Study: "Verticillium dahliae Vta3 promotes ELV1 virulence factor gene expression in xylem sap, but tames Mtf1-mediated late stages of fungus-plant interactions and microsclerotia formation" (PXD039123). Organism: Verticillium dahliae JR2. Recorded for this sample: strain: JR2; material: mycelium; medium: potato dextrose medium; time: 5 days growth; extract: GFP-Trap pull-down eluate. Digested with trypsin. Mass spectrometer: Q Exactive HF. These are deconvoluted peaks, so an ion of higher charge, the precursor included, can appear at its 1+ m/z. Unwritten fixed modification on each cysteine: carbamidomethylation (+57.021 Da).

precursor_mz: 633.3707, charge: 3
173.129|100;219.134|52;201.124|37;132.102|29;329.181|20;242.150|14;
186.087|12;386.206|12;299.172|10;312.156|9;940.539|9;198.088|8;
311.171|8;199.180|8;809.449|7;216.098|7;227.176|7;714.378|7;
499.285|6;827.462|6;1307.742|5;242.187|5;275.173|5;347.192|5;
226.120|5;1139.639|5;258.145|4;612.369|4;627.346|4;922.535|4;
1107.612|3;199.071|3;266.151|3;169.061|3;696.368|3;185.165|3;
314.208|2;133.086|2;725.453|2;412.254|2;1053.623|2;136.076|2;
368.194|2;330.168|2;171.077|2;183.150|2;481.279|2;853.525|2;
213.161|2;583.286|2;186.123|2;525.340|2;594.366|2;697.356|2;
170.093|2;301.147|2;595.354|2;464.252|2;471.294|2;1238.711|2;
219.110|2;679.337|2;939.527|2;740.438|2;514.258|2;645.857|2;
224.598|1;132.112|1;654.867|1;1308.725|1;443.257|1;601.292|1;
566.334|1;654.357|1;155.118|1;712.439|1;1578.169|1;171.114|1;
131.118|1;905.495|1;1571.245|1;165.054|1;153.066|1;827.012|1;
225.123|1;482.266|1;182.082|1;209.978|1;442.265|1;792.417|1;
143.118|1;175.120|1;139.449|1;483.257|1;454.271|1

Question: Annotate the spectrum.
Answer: 132.102 (y(1)), 143.118 (LG-CO internal), 171.114 (LG internal), 173.129 (a(2)), 186.087 (GQ internal), 186.123 (KG internal), 198.088 (QS-H2O internal), 199.180 (IL-CO internal), 201.124 (b(2)), 216.098 (QS internal), 219.134 (y(2)), 227.176 (IL internal), 242.150 (QI internal), 242.187 (LK internal), 258.145 (b(3)), 299.172 (LGQ internal), 314.208 (SLI internal), 329.181 (y(3)-H2O), 330.168 (y(3)-NH3), 347.192 (y(3)), 368.194 (b(4)-H2O), 386.206 (b(4)), 412.254 (LGQI internal), 442.265 (y(4)-H2O), 471.294 (a(5)), 481.279 (b(5)-H2O), 482.266 (b(5)-NH3), 499.285 (b(5)), 594.366 (b(6)-H2O), 612.369 (b(6)), 654.867 (b(13)-NH3++), 725.453 (b(7)), 1139.639 (b(11)), 1238.711 (b(12)), 1307.742 (b(13)-H2O), 1308.725 (b(13)-NH3)

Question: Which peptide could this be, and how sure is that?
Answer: SLGQILLKGDNVSLIQSL
Estimated probability: 0.99

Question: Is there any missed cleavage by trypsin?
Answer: 1 missed: after K8.

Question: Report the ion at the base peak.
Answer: m/z 173.129: a(2), the first 2 residues (SL), charge 1+, minus CO.

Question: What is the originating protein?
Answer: Small nuclear ribonucleoprotein E (VDGE_00399, A0A366NRC7), residues 77 to 94.